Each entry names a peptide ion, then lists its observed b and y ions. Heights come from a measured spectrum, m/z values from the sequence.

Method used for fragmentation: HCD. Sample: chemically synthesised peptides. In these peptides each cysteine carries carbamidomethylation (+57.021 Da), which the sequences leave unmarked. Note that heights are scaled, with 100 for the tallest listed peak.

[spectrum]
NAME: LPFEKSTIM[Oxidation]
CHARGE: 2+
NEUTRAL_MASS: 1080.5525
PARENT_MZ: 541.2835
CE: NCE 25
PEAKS
m/z 484.7415 (I 100) "y8²⁺"
m/z 166.0532 (I 14) "y1"
m/z 871.4230 (I 14) "y7"
m/z 211.1441 (I 8) "b2"
m/z 436.2151 (I 5) "y7²⁺"
m/z 724.3546 (I 5) "y6"
m/z 968.4758 (I 5) "y8"
m/z 595.3120 (I 3) "y5"
m/z 916.5139 (I 3) "b8"
m/z 279.1373 (I 2) "y2"
m/z 803.4298 (I 2) "b7"
m/z 358.2125 (I 1) "b3"

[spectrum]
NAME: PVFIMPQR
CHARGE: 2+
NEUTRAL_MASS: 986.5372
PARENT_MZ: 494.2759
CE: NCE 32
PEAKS
m/z 791.4233 (I 100) "y6"
m/z 197.1284 (I 31) "b2"
m/z 644.3549 (I 27) "y5"
m/z 531.2708 (I 22) "y4"
m/z 890.4917 (I 22) "y7"
m/z 400.2303 (I 16) "y3"
m/z 344.1969 (I 13) "b3"
m/z 175.1190 (I 6) "y1"
m/z 457.2809 (I 2) "b4"

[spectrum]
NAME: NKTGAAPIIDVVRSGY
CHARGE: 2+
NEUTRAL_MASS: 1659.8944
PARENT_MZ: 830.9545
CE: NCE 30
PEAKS
m/z 1118.6205 (I 100) "y10"
m/z 1418.7638 (I 51) "y14"
m/z 543.2885 (I 50) "b6"
m/z 243.1452 (I 45) "b2"
m/z 1317.7162 (I 33) "y13"
m/z 1189.6576 (I 27) "y11"
m/z 344.1928 (I 23) "b3"
m/z 472.2514 (I 17) "b5"
m/z 680.3726 (I 15) "y6"
m/z 773.9330 (I 14) "y15²⁺"
m/z 795.3995 (I 11) "y7"
m/z 908.4836 (I 9) "y8"
m/z 482.2358 (I 8) "y4"
m/z 1260.6947 (I 8) "y12"
m/z 401.2143 (I 5) "b4"
m/z 866.5094 (I 5) "b9"
m/z 981.5364 (I 5) "b10"
m/z 559.8138 (I 4) "y10²⁺"
m/z 581.3042 (I 4) "y5"
m/z 668.3908 (I 4) "b13²⁺"
m/z 740.4175 (I 4) "b15²⁺"
m/z 753.4254 (I 4) "b8"
m/z 182.0812 (I 3) "y1"
m/z 1021.5677 (I 3) "y9"
m/z 709.8856 (I 2) "y14²⁺"
m/z 711.9068 (I 2) "b14²⁺"
m/z 640.3413 (I 1) "b7"
m/z 1080.6047 (I 1) "b11"
m/z 1179.6732 (I 1) "b12"

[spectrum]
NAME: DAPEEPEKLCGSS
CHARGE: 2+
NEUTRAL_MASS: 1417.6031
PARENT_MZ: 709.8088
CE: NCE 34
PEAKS
m/z 877.4084 (I 100) "y8"
m/z 616.7768 (I 53) "y11²⁺"
m/z 1006.4510 (I 18) "y9"
m/z 651.3130 (I 17) "y6"
m/z 187.0713 (I 11) "b2"
m/z 410.1340 (I 11) "y4"
m/z 1135.4935 (I 11) "y10"
m/z 193.0819 (I 10) "y2"
m/z 106.0499 (I 9) "y1"
m/z 284.1241 (I 9) "b3"
m/z 523.2181 (I 8) "y5"
m/z 542.2093 (I 8) "b5"
m/z 1232.5464 (I 7) "y11"
m/z 413.1667 (I 6) "b4"
m/z 780.3557 (I 6) "y7"
m/z 439.2078 (I 5) "y8²⁺"

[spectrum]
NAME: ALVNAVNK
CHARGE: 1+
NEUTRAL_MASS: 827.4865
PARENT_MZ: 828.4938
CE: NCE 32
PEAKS
m/z 469.2769 (I 100) "b5"
m/z 261.1557 (I 52) "y2"
m/z 545.3042 (I 38) "y5"
m/z 360.2242 (I 36) "y3"
m/z 185.1284 (I 26) "b2"
m/z 568.3453 (I 25) "b6"
m/z 398.2398 (I 22) "b4"
m/z 431.2613 (I 17) "y4"
m/z 284.1969 (I 16) "b3"
m/z 644.3726 (I 14) "y6"

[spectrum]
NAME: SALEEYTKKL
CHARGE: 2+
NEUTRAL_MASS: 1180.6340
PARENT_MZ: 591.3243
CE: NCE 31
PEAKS
m/z 910.4880 (I 100) "y7"
m/z 781.4454 (I 76) "y6"
m/z 159.0764 (I 66) "b2"
m/z 512.2897 (I 63) "y8²⁺"
m/z 1023.5721 (I 62) "y8"
m/z 652.4028 (I 61) "y5"
m/z 272.1605 (I 47) "b3"
m/z 547.8082 (I 33) "y9²⁺"
m/z 260.1969 (I 32) "y2"
m/z 455.7477 (I 23) "y7²⁺"
m/z 489.3395 (I 20) "y4"

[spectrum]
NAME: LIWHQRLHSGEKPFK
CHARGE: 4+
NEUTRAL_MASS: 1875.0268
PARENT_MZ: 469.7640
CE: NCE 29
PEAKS
m/z 550.6268 (I 100) "y13³⁺"
m/z 588.3215 (I 31) "y14³⁺"
m/z 488.6004 (I 25) "y12³⁺"
m/z 663.8675 (I 13) "y11²⁺"
m/z 732.3969 (I 12) "y12²⁺"
m/z 147.1128 (I 10) "y1"
m/z 227.1754 (I 8) "b2"
m/z 391.2340 (I 8) "y3"
m/z 577.3143 (I 4) "b14³⁺"
m/z 679.3598 (I 4) "b11²⁺"
m/z 792.4250 (I 4) "y7"
m/z 825.4366 (I 4) "y13²⁺"
m/z 294.1812 (I 3) "y2"
m/z 396.7162 (I 3) "y7²⁺"
m/z 442.9141 (I 3) "y11³⁺"
m/z 599.8382 (I 3) "y10²⁺"
m/z 542.8118 (I 2) "b8²⁺"
m/z 705.3930 (I 2) "y6"
m/z 743.4073 (I 2) "b12²⁺"
m/z 586.3278 (I 1) "b9²⁺"